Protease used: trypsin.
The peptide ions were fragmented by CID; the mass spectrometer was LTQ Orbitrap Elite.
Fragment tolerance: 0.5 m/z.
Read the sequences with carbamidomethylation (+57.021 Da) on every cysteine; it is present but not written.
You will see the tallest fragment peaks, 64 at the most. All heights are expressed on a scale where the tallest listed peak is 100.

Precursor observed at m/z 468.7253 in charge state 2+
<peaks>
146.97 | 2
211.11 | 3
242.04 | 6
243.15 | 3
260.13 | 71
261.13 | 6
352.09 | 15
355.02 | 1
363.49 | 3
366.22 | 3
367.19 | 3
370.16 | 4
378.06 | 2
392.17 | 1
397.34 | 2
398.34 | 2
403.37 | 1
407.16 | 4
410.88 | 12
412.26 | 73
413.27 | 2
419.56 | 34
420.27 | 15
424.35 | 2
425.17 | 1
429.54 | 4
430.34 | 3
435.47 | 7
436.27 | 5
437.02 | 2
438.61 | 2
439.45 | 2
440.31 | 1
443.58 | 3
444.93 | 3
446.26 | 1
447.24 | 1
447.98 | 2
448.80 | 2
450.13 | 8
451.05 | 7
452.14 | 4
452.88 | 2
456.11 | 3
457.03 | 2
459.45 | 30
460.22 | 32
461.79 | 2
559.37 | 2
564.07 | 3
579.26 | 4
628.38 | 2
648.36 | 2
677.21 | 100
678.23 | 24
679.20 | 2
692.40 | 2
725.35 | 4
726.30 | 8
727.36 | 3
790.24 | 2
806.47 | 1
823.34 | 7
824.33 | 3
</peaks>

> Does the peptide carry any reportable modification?
Yes. Mods: phosphorylation on S3.

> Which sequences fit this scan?
IPS[Phospho]SPDLK
How sure: 95%
Alternatives: IPSS[Phospho]PDLK [5%]
The fragments leave the site open.

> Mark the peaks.
y1 146.97
b2 211.11
y2 260.13
b4-H3PO4 367.19
b3 378.06
y7^2+ 412.26
parent-H3PO4^2+ 419.56
parent-H2O^2+ 459.45
y5 559.37
b6-H3PO4 579.26
y6-H3PO4 628.38
b6 677.21
b6 isotope 678.23
b7-H3PO4 692.40
y7-H3PO4 725.35
y6 726.30
y6 isotope 727.36
y7 823.34
y7 isotope 824.33